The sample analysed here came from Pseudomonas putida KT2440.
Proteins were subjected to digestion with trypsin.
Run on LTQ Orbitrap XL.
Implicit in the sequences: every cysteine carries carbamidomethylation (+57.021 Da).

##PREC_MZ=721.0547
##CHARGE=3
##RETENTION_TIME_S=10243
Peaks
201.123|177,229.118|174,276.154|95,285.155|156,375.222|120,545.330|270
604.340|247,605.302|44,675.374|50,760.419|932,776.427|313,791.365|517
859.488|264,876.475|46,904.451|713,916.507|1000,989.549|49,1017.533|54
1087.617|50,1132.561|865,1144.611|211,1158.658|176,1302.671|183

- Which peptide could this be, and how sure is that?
  GIYRN(+0.98)GEIIDLGVSQGLVEK (95%)

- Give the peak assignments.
  201.123 internal ID-CO, 229.118 internal ID, 276.154 y2, 375.222 y3, 545.330 y5, 605.302 b5, 760.419 y7, 791.365 b7, 859.488 y8, 904.451 b8, 916.507 y9, 1017.533 b9, 1132.561 b10, 1144.611 y11, 1302.671 b12